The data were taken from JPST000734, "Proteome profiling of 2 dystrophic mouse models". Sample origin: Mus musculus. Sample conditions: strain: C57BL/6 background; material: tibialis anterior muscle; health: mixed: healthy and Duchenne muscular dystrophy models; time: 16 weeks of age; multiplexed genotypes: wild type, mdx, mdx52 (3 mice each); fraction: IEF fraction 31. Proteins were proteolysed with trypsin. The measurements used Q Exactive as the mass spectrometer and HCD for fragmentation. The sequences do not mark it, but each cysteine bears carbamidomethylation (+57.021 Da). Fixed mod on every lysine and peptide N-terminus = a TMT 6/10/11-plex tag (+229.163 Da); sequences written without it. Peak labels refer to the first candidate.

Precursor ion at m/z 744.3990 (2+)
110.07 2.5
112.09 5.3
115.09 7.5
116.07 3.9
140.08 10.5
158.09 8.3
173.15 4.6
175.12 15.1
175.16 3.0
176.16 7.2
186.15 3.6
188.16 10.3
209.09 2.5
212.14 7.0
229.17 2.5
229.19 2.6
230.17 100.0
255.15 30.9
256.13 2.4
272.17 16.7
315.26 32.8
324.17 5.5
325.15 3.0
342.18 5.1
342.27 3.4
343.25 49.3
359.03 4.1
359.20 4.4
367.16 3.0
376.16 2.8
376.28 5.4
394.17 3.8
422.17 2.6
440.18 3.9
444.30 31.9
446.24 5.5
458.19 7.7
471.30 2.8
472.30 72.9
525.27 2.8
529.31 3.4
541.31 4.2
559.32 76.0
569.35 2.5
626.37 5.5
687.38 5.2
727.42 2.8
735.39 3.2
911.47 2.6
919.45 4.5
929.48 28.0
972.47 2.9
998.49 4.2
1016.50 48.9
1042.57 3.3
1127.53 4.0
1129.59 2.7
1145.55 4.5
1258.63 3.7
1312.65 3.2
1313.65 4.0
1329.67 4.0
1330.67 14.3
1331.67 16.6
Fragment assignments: y1 +R at 175.12 | y2 +P at 272.17 | y3 +S at 359.20 | y4 +S at 446.24 | y5 +L at 559.32 | y9 at 919.45 | y10 +P at 1016.50 | y11 +E at 1145.55 | b1 +L at 343.25 | b2 +E at 472.30 | b3 +P at 569.35 | b4 +G at 626.37 | b5 +T at 727.42 | b7 +SD at 929.48 | b8 +L at 1042.57 | b9 +S at 1129.59 | y1-NH3 at 158.09 | y2-NH3 at 255.15 | y3-NH3 at 342.18 | y5-H2O at 541.31 | y10-H2O at 998.49 | y11-H2O at 1127.53 | b7-H2O at 911.47 | a1 at 315.26 | a2 at 444.30 | precursor-H2O 2+ at 735.39 | int PGT at 256.13 | int PGTSD at 458.19 | imm R-NH3 at 112.09 | whole tag at 230.17
First choice: LEPGTSDLSSPR (0.99)
PTMs: only the fixed ones; Molecular formula: C60[13C]4H107N16[15N]O23; Intensity explained: 78%; Backbone bonds with an ion: 10 of 11; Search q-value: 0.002; Organism: Mus musculus; Measured neutral mass: 1486.783 Da; Specificity: one end was not made by the enzyme; Residues whose order the peaks leave open: S6-D7